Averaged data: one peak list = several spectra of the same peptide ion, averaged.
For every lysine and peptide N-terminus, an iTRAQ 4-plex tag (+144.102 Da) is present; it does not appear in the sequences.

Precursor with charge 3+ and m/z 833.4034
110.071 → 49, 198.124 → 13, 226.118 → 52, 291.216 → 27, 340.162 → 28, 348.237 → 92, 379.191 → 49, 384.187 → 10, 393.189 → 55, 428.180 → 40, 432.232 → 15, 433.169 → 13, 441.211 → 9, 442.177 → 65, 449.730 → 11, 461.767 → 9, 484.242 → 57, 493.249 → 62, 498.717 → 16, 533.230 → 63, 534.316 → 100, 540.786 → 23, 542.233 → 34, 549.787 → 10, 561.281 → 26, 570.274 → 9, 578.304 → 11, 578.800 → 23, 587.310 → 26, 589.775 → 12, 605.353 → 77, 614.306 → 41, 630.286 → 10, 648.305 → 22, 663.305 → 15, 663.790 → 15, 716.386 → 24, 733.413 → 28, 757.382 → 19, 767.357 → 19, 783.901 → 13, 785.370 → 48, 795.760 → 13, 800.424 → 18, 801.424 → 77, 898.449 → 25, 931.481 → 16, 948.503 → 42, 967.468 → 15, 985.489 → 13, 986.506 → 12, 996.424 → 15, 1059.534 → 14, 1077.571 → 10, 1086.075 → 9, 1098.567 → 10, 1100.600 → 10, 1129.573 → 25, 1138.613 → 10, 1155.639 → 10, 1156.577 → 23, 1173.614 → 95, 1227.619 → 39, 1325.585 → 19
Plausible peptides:
1. AFS[Phospho]ESHISLEPQNTQAWGK | 0.80
2. AFSES[Phospho]HISLEPQNTQAWGK | 0.15
Source protein: Protein Shroom4 (Shroom4, Q1W617); Protein positions: 1048-1066; Protein's organism: Mus musculus
Peak labels, taking the likeliest candidate: 110.071 [Imm-H], 198.124 [int(PQ-CO)], 226.118 [int(PQ)], 291.216 [y1], 340.162 [int(PQN)], 348.237 [y2], 393.189 [b6-H3PO4^2+], 432.232 [b3-H3PO4], 433.169 [b6-H2O^2+], 441.211 [int(PQNT)], 442.177 [b6^2+], 449.730 [b7-H3PO4^2+], 493.249 [b8-H3PO4^2+], 498.717 [b7^2+], 533.230 [b8-H2O^2+], 534.316 [y3], 542.233 [b8^2+], 549.787 [b9-H3PO4^2+], 561.281 [b4-H3PO4], 578.304 [y9-H2O^2+], 578.800 [y9-NH3^2+], 587.310 [y9^2+], 589.775 [b9-H2O^2+], 605.353 [y4], 614.306 [b10-H3PO4^2+], 648.305 [b5-H3PO4], 663.305 [b10^2+], 716.386 [y5-NH3], 733.413 [y5], 785.370 [b6-H3PO4], 898.449 [b7-H3PO4], 931.481 [y7-NH3], 948.503 [y7], 985.489 [b8-H3PO4], 986.506 [b8-H3PO4 isotope], 996.424 [b7], 1059.534 [y8-NH3], 1098.567 [b9-H3PO4], 1156.577 [y9-NH3], 1173.614 [y9], 1227.619 [b10-H3PO4], 1325.585 [b10]

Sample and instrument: Biological source: Mus musculus. Fragmentation mode: HCD.